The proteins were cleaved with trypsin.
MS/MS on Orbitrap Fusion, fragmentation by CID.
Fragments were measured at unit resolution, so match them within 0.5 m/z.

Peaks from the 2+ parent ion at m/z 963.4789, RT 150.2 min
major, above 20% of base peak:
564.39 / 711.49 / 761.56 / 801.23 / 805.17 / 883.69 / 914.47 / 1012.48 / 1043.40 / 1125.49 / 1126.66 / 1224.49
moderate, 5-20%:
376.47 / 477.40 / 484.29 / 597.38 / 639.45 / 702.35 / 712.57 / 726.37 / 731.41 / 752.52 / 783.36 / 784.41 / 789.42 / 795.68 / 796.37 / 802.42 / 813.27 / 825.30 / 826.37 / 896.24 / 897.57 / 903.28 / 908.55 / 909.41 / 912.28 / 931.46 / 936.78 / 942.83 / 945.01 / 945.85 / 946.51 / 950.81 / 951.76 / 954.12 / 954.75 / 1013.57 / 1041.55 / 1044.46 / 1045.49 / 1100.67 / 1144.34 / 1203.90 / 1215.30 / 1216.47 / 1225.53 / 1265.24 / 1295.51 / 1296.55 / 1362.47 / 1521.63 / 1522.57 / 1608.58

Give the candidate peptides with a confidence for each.
WMSPEAVLEGDFSTK[TMT6plex], 0.99

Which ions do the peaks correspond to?
376.47 y(1), 477.40 y(2), 484.29 b(4)-H2O, 564.39 y(3), 639.45 y(10)-H2O^2, 702.35 b(6), 711.49 y(4), 712.57 y(4) 13C, 761.56 y(12)^2, 783.36 b(7)-H2O, 784.41 b(7)-H2O 13C, 801.23 b(7), 802.42 b(7) 13C, 805.17 y(13)^2, 826.37 y(5), 883.69 y(6), 896.24 b(8)-H2O, 914.47 b(8), 1012.48 y(7), 1013.57 y(7) 13C, 1043.40 b(9), 1044.46 b(9) 13C, 1100.67 b(10), 1125.49 y(8), 1126.66 y(8) 13C, 1215.30 b(11), 1216.47 b(11) 13C, 1224.49 y(9), 1225.53 y(9) 13C, 1295.51 y(10), 1296.55 y(10) 13C, 1362.47 b(12), 1521.63 y(12), 1522.57 y(12) 13C

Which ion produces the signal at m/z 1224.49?
The m/z 1224.49 peak is y(9), meaning the last 9 residues (VLEGDFSTK), charge 1+.

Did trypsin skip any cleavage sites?
There are none.

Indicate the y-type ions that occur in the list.
y1, y2, y3, y4, y5, y6, y7, y8, y9, y10, y12 and y13.

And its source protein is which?
Inactive tyrosine-protein kinase 7 (Ptk7, Q8BKG3), residues 964 to 978.